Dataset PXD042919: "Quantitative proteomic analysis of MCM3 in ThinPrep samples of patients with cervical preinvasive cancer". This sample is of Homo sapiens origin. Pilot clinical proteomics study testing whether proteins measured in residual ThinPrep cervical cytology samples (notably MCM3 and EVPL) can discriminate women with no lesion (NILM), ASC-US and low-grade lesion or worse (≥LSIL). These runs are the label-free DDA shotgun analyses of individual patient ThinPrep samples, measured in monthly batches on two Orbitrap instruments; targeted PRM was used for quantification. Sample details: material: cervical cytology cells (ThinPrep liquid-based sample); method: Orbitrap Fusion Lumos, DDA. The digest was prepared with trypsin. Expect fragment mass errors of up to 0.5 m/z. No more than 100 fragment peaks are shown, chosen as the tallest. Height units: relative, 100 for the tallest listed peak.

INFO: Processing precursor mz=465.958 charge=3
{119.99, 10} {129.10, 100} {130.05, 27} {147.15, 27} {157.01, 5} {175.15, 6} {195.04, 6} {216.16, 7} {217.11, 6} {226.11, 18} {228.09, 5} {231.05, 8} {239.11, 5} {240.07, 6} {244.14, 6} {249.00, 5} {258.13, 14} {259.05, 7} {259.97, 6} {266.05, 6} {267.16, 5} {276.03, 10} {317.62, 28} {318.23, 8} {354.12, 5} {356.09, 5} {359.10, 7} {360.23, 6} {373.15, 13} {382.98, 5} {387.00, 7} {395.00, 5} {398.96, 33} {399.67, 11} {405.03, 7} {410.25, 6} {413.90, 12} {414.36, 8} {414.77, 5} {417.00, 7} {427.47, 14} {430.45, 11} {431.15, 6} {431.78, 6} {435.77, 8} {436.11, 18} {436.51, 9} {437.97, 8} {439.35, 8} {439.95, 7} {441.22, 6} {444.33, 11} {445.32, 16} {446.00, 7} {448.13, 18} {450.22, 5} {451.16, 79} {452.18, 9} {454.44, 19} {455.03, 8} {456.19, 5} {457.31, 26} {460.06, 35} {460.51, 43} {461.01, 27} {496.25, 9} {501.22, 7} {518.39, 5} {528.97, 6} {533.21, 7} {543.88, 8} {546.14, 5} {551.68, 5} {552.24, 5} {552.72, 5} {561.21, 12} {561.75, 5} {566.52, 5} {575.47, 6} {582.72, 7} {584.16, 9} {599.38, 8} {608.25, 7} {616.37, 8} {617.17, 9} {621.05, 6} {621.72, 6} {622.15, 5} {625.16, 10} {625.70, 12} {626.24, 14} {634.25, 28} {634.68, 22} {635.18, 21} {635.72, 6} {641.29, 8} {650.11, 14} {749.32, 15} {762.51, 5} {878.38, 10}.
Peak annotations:
- 147.15: y1+
- 373.15: y3+
- 599.38: y5+
- 762.51: y6+
- 561.21: y9++
- 634.68: y10++
- 276.03: b2+
- 533.21: b4+
- 317.62: b5++
- 398.96: b6++
- 129.10: y1-H2O+
- 616.37: b10-H2O++ or b5-H2O+
- 625.70: b10++ or y10-H2O++
- 460.06: parent-H2O+++
- 119.99: immonium F
Match: KFKETYLLILK, probability 99%
Modifications: none
Formula: C69H114N14O16
Calculated mass: 1394.8537 Da
Backbone bonds with an ion: 7 of 10
Protein match: Adenosine receptor A3 (ADORA3, P0DMS8)
Location: 288-298
Precursor neutral mass: 1394.852 Da